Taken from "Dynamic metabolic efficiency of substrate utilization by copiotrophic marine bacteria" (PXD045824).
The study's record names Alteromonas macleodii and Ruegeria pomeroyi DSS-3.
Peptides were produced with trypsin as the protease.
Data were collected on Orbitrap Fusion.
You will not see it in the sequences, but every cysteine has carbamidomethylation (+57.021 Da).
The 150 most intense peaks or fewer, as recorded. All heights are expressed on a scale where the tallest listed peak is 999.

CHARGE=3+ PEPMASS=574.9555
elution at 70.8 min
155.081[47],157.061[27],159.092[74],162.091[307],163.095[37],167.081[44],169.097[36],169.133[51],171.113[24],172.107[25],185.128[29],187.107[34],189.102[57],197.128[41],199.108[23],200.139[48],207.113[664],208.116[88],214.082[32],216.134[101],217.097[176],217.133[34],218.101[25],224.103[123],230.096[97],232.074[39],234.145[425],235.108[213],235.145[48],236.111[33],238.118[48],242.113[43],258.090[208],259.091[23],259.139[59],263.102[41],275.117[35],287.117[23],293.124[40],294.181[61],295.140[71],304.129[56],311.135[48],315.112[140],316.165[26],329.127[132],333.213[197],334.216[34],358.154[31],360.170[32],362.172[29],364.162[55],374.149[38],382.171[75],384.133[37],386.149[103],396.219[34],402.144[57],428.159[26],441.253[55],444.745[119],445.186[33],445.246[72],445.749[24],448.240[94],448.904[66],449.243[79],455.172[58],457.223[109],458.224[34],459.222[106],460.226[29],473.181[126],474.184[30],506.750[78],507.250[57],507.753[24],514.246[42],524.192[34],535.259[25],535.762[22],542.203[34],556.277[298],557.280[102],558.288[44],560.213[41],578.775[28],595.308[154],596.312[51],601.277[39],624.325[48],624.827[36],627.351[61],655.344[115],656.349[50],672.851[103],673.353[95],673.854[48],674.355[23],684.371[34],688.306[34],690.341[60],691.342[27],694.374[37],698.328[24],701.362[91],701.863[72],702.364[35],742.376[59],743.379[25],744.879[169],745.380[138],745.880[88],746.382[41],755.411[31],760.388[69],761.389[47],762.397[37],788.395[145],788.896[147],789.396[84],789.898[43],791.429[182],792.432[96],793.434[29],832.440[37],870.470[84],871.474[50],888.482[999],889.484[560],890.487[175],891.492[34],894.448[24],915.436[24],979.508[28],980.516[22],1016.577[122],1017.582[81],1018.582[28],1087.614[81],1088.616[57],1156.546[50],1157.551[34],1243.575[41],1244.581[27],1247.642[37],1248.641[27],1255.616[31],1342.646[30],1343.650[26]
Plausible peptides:
* FSSGPCAKPPVFDVSK (prob. 99%)
Modified residues: only the fixed ones
Chemical formula: C78H119N19O23S
Calculated monoisotopic mass: 1721.8447 Da
Bonds covered: 14 of 15
Source protein: phosphoserine transaminase (SPO3354, Q5LN58)
Position in protein: 24-39
Peak identities:
- 234.145: y2+
- 333.213: y3+
- 448.240: y4+
- 595.308: y5+
- 694.374: y6+
- 791.429: y7+
- 396.219: y7++
- 888.482: y8+
- 444.745: y8++
- 1016.577: y9+
- 1087.614: y10+
- 1247.642: y11+
- 624.325: y11++
- 672.851: y12++
- 701.362: y13++
- 744.879: y14++
- 788.395: y15++
- 235.108: b2+
- 216.134: y2-H2O+
- 870.470: y8-H2O+
- 217.097: b2-H2O+
- 304.129: b3-H2O+
- 207.113: a2+
- 155.081: int. GP
- 169.097: int. VS-H2O
- 169.133: int. PV-CO
- 187.107: int. VS
- 197.128: int. PV
- 200.139: int. AK
- 224.103: int. SGP-H2O
- 230.096: int. PC-CO
- 232.074: int. CA
- 242.113: int. SGP
- 258.090: int. PC
- 263.102: int. FD
- 294.181: int. PPV
- 315.112: int. GPC
- 329.127: int. PCA
- 360.170: int. CAK
- 362.172: int. VFD
- 386.149: int. GPCA
- 402.144: int. SGPC
- 441.253: int. PPVF
- 457.223: int. PCAK
- 459.222: int. PVFD
- 556.277: int. PPVFD
- 558.288: int. PVFDV
- 655.344: int. PPVFDV
- 208.116: a2+ isotope
- 218.101: b2-H2O+ isotope
- 236.111: b2+ isotope
- 259.091: int. PC isotope
- 334.216: y3+ isotope
- 445.246: y8++ isotope
- 445.749: y8++ 2nd isotope
- 458.224: int. PCAK isotope
- 460.226: int. PVFD isotope
- 557.280: int. PPVFD isotope
- 596.312: y5+ isotope
- 624.827: y11++ isotope
- 656.349: int. PPVFDV isotope
- 673.353: y12++ isotope
- 673.854: y12++ 2nd isotope
- 674.355: y12++ 3rd isotope
- 701.863: y13++ isotope
- 702.364: y13++ 2nd isotope
- 745.380: y14++ isotope
- 745.880: y14++ 2nd isotope
- 746.382: y14++ 3rd isotope
- 788.896: y15++ isotope
- 789.396: y15++ 2nd isotope
- 789.898: y15++ 3rd isotope
- 792.432: y7+ isotope
- 793.434: y7+ 2nd isotope
- 871.474: y8-H2O+ isotope
- 889.484: y8+ isotope
- 890.487: y8+ 2nd isotope
- 891.492: y8+ 3rd isotope
- 1017.582: y9+ isotope
- 1018.582: y9+ 2nd isotope
- 1088.616: y10+ isotope
- 1248.641: y11+ isotope